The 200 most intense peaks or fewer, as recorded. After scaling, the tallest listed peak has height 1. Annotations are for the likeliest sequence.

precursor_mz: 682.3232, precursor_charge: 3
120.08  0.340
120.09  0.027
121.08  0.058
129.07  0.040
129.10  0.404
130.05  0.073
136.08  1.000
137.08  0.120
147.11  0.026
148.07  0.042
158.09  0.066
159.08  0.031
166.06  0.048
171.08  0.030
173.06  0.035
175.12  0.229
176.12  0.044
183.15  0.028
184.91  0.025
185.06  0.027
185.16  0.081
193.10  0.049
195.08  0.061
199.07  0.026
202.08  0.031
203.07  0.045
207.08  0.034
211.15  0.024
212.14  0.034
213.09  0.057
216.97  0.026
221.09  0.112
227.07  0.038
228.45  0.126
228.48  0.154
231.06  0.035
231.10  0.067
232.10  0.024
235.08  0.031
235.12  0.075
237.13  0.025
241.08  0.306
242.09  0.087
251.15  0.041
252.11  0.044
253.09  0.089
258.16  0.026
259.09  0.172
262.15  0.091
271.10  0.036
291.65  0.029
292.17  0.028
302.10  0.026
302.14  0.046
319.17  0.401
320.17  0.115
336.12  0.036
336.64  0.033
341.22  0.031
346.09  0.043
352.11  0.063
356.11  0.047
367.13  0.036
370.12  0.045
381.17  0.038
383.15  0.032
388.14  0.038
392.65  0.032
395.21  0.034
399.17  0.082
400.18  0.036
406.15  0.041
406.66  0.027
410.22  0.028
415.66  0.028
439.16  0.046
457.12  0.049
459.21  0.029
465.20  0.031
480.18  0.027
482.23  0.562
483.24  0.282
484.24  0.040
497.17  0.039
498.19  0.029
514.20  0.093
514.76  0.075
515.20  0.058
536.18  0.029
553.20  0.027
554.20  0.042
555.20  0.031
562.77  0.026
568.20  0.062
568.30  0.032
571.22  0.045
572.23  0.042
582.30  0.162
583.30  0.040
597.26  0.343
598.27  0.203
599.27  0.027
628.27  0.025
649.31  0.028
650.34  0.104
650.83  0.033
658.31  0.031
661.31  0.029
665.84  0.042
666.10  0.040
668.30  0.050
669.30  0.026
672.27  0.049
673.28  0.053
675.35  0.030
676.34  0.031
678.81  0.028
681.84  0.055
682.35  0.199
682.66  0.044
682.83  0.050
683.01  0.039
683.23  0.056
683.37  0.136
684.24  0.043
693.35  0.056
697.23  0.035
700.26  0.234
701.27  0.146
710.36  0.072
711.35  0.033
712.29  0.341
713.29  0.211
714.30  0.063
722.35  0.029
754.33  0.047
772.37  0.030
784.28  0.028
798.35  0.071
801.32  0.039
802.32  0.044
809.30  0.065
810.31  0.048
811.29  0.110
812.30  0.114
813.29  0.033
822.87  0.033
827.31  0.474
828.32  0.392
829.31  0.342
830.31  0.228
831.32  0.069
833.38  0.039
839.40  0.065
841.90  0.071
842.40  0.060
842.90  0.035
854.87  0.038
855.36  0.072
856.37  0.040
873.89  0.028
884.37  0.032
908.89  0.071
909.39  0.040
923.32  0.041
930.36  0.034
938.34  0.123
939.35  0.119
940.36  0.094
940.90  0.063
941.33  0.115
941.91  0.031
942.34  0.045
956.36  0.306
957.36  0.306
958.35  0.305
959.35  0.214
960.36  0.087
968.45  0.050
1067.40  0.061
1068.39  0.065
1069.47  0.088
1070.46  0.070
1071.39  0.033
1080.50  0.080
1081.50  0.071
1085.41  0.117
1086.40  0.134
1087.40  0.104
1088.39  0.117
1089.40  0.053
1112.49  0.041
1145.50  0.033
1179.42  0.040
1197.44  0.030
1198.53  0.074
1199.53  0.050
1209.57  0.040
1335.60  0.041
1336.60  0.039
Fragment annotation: immonium Y 136.08; immonium F 120.08; y(1) 175.12; y(4) 582.30; immonium Y iso1 137.08; y(9) 1198.53; b(6) 710.36; y(13)++ 841.90; y(1)-NH3 158.09; y(6) 839.40; y(13)++ iso1 842.40; immonium F iso1 121.08; b(11)++ 668.30; y(9) iso1 1199.53; y(7) 968.45; y(1) iso1 176.12; b(11) 1335.60; b(11) iso1 1336.60; y(13)-NH3++ 833.38; y(13)++ iso2 842.90; a(2) 207.08; b(2)-CH4SO 171.08; y(4)++ 291.65
Candidate sequences: {"M[Oxidation]SKPHLHETEEQPYFR": "99%"}
Modifications: oxidation on M1 | Calculated mass: 2043.9473 Da | Precursor mass error: +0.2 ppm | Protein: Zinc finger protein 652 (ZNF652, Q9Y2D9) | Protein positions: 67-82 | Protein's organism: Homo sapiens | Precursor neutral mass: 2043.948 Da | Stretches of unproven order: M1-K3, P4-L6, E8-T9, P13-F15
Looks chimeric with: FNHDGEEEEEDDDYGSR [z=3] - y(2) 262.15; y(3) 319.17; b(3) 399.17; y(4) 482.23; b(4) 514.20; b(5) 571.22; y(5) 597.26; b(6) 700.26; y(6) 712.29; y(7) 827.31; b(7) 829.31; y(8) 956.36; b(8) 958.35; b(9) 1087.40

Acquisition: The sample comes from Homo sapiens. Nuclear extracts (5 mg) immunoprecipitated with mNeonGreen-Trap magnetic agarose beads, on-bead trypsin/LysC digestion, C18 StageTip desalting; label-free nanoLC-MS/MS on Orbitrap Exploris 480. Sample conditions: strain: HEK-293T; material: nuclear extract; extract: mNeonGreen-Trap immunoprecipitation. Proteins were digested with trypsin. Spectra from Orbitrap Exploris 480, fragmentation method HCD.